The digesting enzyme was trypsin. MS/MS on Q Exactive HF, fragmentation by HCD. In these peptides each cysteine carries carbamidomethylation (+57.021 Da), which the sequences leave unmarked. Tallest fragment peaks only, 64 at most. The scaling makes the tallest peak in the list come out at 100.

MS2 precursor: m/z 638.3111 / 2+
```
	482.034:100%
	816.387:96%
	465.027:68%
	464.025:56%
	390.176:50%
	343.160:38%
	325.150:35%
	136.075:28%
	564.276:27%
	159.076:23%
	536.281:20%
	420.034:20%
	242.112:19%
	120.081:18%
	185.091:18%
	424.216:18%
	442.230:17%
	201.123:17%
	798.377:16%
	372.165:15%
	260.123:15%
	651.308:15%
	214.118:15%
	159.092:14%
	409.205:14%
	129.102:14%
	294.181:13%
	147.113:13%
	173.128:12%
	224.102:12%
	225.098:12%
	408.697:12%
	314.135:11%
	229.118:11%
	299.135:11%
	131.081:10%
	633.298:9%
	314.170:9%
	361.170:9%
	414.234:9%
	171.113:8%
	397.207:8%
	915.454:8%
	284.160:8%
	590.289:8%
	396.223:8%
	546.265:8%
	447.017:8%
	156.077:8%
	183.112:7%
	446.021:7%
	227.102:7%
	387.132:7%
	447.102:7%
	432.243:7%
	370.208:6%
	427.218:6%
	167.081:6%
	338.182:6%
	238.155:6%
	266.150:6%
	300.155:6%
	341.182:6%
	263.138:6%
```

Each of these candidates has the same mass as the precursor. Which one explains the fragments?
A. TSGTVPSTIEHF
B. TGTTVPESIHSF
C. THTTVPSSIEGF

TGTTVPESIHSF, labeled B.

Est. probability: 99%
Assignments: 816.387 y7+ | 390.176 y3+ | 343.160 b4-H2O+ | 564.276 int(PESIH) | 159.076 b2+ | 242.112 b3-H2O+ | 120.081 Imm-F | 442.230 b5-H2O+ | 798.377 y7-H2O+ | 372.165 y3-H2O+ | 260.123 b3+ | 651.308 int(PESIHS) | 408.697 y7++ | 314.135 int(PES) | 131.081 a2+ | 361.170 b4+ | 915.454 y8+ | 590.289 y5+ | 427.218 int(TVPE) | 338.182 int(SIH)